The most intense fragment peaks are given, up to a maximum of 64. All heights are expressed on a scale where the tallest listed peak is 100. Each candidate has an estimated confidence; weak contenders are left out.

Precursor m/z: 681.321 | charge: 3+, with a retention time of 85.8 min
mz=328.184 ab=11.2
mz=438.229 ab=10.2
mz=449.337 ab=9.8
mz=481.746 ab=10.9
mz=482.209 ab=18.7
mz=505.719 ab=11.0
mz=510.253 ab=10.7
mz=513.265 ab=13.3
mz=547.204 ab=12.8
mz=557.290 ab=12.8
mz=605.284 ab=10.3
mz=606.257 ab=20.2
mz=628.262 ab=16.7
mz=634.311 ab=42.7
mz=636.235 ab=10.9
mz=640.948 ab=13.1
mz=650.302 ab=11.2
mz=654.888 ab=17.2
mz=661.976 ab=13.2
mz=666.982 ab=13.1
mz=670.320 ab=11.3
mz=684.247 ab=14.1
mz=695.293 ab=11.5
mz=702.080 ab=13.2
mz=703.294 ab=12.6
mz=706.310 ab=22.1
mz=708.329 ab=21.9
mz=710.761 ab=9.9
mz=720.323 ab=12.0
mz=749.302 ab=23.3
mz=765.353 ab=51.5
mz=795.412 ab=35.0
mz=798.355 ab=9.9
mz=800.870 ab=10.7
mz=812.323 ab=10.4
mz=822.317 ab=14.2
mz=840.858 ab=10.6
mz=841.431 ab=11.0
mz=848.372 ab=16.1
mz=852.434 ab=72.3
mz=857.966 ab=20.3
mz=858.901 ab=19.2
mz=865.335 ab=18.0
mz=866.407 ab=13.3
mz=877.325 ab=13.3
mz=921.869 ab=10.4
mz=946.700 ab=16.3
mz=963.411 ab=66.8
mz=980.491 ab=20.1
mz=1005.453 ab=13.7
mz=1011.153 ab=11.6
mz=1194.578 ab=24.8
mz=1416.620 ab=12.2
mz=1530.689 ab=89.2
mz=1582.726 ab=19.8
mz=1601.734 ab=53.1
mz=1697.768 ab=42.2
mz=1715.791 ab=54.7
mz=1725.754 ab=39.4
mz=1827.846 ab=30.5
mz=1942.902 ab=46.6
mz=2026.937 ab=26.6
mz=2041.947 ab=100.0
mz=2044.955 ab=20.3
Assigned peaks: 795.412 -> y6, 852.434 -> y7 +G, 980.491 -> y8 +Q, 1194.578 -> y10 +DV, 765.353 -> y13^2+ +PD(al)V, 800.870 -> y14^2+ +A, 1827.846 -> y16 +IN, 1942.902 -> y17 +D, 328.184 -> b3 +VDI, 513.265 -> b5 +NA, 749.302 -> b7 +PD(al), 848.372 -> b8 +V, 963.411 -> b9 +D, 481.746 -> y8-18^2+, 1582.726 -> y14-18, 1697.768 -> y15-17, 2041.947 -> precursor
Candidate peptides:
  VDINAPDVDVQGPDWHLK with an aluminium ion in place of three protons (+23.958 Da) (unlocalised): 0.90
Taxon: Homo sapiens

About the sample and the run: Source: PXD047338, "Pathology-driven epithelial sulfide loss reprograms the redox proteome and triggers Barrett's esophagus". The origin of the sample is Homo sapiens. Sample conditions: material: esophageal biopsy. Protease used: trypsin. Data acquired on timsTOF Pro 2.